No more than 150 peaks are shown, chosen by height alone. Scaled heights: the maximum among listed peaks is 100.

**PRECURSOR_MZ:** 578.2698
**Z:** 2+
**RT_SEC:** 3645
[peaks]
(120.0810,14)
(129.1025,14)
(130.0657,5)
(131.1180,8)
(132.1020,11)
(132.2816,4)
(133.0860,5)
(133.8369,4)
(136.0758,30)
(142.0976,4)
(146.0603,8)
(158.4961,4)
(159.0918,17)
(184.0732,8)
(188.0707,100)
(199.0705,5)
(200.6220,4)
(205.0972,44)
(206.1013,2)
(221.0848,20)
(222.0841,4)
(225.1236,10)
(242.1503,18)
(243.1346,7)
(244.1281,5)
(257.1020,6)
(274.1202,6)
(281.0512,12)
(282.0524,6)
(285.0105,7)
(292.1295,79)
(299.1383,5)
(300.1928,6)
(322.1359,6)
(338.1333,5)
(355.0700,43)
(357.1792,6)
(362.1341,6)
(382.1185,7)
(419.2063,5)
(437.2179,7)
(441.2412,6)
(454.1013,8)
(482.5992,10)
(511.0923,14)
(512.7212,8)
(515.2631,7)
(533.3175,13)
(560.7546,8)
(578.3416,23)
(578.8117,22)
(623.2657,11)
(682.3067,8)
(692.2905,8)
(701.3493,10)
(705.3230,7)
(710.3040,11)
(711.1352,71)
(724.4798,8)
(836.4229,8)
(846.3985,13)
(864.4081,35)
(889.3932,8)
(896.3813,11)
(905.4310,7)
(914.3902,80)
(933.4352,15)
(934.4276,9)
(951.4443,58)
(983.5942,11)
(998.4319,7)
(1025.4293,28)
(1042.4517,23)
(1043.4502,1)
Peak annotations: 136.0758 [immonium Y] | 159.0918 [immonium W] | 205.0972 [y1] | 206.1013 [y1 M+1] | 225.1236 [b2-NH3] | 242.1503 [b2] | 244.1281 [int. DK] | 274.1202 [y2-H2O] | 292.1295 [y2] | 357.1792 [b3] | 512.7212 [y8-H2O^2] | 701.3493 [b6] | 846.3985 [b7-H2O] | 864.4081 [b7] | 896.3813 [y7-H2O] | 914.3902 [y7] | 933.4352 [b8-H2O] | 951.4443 [b8] | 1025.4293 [y8-NH3] | 1042.4517 [y8] | 1043.4502 [y8 M+1]
Candidate peptides:
* LQDKDTYSW (99%)
Calculated monoisotopic mass: 1154.5244 Da | Cleavages seen: 6 of 8 | Source protein: Interferon-induced GTP-binding protein Mx1 (MX1, P20591) | Organism: Homo sapiens | Residues whose order the peaks leave open: K4-T6

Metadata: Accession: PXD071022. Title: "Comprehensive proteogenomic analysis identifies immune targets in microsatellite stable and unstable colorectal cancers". Material from Homo sapiens was analysed. Conditions of this sample: material: primary tumor tissue (colon); clinical group: gastrointestinal stromal tumor; extract: HLA class I peptides (W6/32 immunoprecipitation). A protease was not used on the sample before the peptides were measured. Data were collected on Orbitrap Ascend.